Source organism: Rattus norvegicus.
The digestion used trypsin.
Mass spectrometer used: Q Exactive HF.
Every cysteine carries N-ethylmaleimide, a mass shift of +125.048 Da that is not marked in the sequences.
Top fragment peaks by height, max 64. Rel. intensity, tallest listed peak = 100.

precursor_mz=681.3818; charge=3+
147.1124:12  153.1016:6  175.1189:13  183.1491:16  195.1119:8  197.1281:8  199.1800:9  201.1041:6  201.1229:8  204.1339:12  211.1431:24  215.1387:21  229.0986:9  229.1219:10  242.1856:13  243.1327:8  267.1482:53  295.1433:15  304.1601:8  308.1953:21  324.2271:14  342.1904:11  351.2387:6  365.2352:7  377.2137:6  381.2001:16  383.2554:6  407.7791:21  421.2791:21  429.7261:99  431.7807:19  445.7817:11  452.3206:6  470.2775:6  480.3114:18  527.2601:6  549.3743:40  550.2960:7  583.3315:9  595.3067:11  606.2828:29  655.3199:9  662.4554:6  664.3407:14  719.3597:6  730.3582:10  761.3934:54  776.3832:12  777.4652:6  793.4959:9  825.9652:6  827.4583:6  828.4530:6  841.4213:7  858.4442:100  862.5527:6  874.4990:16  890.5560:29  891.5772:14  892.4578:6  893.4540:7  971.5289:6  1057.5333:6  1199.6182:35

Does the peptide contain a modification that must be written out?
Negative.

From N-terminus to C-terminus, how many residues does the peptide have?
It has 18 residues.

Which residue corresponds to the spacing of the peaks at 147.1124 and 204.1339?
Peak-to-peak difference 57.0215; matches glycine (G), residue mass 57.0215.

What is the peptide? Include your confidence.
#1 FFPPILKPMLPPNAFQGK, probability 0.99

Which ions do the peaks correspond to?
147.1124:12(y1)  153.1016:6(unassigned)  175.1189:13(unassigned)  183.1491:16(int(PI-CO))  195.1119:8(int(PP))  197.1281:8(unassigned)  199.1800:9(unassigned)  201.1041:6(int(PM-CO))  201.1229:8(unassigned)  204.1339:12(y2)  211.1431:24(int(PI))  215.1387:21(unassigned)  229.0986:9(int(PM))  229.1219:10(unassigned)  242.1856:13(int(LK))  243.1327:8(unassigned)  267.1482:53(a2)  295.1433:15(b2)  304.1601:8(unassigned)  308.1953:21(int(PPI))  324.2271:14(int(PIL))  342.1904:11(unassigned)  351.2387:6(unassigned)  365.2352:7(unassigned)  377.2137:6(unassigned)  381.2001:16(y7^2+)  383.2554:6(unassigned)  407.7791:21(unassigned)  421.2791:21(int(PPIL))  429.7261:99(y8^2+)  431.7807:19(unassigned)  445.7817:11(unassigned)  452.3206:6(int(PILK))  470.2775:6(int(LKPM))  480.3114:18(unassigned)  527.2601:6(int(PPNAF))  549.3743:40(int(PPILK))  550.2960:7(y5)  583.3315:9(y16^3+)  595.3067:11(unassigned)  606.2828:29(unassigned)  655.3199:9(int(PPNAFQ))  662.4554:6(unassigned)  664.3407:14(y6)  719.3597:6(unassigned)  730.3582:10(unassigned)  761.3934:54(y7)  776.3832:12(unassigned)  777.4652:6(unassigned)  793.4959:9(unassigned)  825.9652:6(y15^2+)  827.4583:6(unassigned)  828.4530:6(unassigned)  841.4213:7(y8-NH3)  858.4442:100(y8)  862.5527:6(unassigned)  874.4990:16(y16^2+)  890.5560:29(unassigned)  891.5772:14(unassigned)  892.4578:6(unassigned)  893.4540:7(unassigned)  971.5289:6(y9)  1057.5333:6(unassigned)  1199.6182:35(y11)